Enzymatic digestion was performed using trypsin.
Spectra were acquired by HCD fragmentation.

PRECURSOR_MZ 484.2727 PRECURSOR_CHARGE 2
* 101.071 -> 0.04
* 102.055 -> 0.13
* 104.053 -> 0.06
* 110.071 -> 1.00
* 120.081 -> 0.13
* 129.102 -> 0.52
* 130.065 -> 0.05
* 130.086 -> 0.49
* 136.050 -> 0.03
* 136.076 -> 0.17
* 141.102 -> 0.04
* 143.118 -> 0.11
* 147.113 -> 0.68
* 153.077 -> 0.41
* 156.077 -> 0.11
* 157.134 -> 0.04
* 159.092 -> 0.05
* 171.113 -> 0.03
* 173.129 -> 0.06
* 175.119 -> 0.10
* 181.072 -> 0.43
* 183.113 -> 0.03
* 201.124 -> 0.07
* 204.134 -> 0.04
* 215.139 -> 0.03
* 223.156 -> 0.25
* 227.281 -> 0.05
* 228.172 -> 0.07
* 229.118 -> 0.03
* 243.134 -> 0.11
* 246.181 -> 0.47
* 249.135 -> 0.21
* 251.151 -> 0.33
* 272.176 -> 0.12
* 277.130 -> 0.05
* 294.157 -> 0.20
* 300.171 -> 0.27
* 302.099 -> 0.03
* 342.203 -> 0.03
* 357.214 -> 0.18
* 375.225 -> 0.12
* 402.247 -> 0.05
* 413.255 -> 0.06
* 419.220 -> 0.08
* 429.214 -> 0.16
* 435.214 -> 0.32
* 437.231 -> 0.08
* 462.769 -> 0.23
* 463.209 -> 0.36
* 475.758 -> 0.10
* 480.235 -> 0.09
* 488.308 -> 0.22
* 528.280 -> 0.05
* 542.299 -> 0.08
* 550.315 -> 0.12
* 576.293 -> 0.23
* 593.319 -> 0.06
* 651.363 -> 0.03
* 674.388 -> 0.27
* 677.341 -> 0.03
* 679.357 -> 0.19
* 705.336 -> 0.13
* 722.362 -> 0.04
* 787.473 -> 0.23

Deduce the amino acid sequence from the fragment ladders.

The precursor ion (m/z 484.2727, charge 2+) has a neutral mass of 966.531 Da.

y ladder, starting at 19.018 for water plus a proton, read from the C-terminus:
y1 147.113: +128.095 = K
y2 246.181: +99.068 = V
y3 375.225: +129.044 = E
y4 488.308: +113.083 = L/I
y5 674.388: +186.080 = W
y6 787.473: +113.085 = L/I
Final y -> MH+: 180.07 = H with the terminal +43.01

Reading from the N-terminal end, the b series starts at a proton (1.007):
b1 181.072: +180.065 = H with the terminal +43.01
b2 294.157: +113.085 = L/I
b3 480.235: +186.078 = W
b4 593.319: +113.084 = L/I
b5 722.362: +129.043 = E
Going from the last b ion to the whole peptide (MH+ minus water): 227.17 = maybe K + V; order not shown

The matching sequence is (carb)-HLWLEVK, which has a calculated mass of 966.529 Da. The mass differences alone cannot distinguish L from I.

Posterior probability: 90%
Assigned peaks: 147.113 (y1), 246.181 (y2), 375.225 (y3), 488.308 (y4), 674.388 (y5), 787.473 (y6), 181.072 (b1), 294.157 (b2), 480.235 (b3), 593.319 (b4), 722.362 (b5), 129.102 (y1-H2O), 130.086 (y1-NH3), 228.172 (y2-H2O), 357.214 (y3-H2O), 153.077 (a1), 475.758 (prec-NH3++), 201.124 (EV-CO internal), 215.139 (LE-CO internal), 229.118 (EV internal), 243.134 (LE internal), 272.176 (LW-CO internal), 300.171 (LW internal), 342.203 (LEV internal), 413.255 (LWL internal), 429.214 (WLE internal), 528.280 (WLEV internal), 542.299 (LWLE internal), 102.055 (Imm-E), 110.071 (Imm-H), 159.092 (Imm-W)